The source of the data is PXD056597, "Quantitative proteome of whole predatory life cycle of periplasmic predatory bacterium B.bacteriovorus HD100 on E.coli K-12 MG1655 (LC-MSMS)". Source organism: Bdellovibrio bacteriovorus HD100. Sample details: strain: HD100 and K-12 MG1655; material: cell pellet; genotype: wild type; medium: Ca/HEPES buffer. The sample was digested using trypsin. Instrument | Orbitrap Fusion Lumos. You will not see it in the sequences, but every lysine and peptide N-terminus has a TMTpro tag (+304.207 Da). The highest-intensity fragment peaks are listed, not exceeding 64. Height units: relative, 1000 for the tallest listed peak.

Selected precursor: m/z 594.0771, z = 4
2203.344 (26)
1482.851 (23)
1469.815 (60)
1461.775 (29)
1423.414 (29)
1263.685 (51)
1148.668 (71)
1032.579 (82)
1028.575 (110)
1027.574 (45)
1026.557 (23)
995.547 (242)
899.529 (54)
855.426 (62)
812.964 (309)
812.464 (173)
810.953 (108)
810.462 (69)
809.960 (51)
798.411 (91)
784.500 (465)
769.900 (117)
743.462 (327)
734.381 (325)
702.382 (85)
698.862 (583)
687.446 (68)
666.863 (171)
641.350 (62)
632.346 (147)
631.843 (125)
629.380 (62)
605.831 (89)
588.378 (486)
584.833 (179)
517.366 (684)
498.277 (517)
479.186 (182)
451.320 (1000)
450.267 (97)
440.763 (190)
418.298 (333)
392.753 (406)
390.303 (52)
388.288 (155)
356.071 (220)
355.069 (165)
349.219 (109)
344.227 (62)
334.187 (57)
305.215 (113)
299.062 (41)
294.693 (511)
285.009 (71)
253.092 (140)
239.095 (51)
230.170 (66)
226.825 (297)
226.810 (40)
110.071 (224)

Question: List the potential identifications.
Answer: {"AGRPM(+15.99)IYTADAAGNNVK": "99%"}

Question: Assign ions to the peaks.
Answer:
mz,ion
305.22,cleaved tag
451.32,y(1)
605.83,b(8)^2
632.35,b(9)-H2O^2
641.35,b(9)^2
698.86,b(10)^2
734.38,b(11)^2
769.90,b(12)^2
798.41,b(13)^2
855.43,b(14)^2
1263.69,b(9)-H2O
Likely interfering peptide: LVPEHDPVHK/3 at m/z 593.68, with b(2) 517.37, y(2) 588.38, y(3) 687.45, b(4) 743.46, y(4) 784.50, y(5) 899.53, b(6) 995.55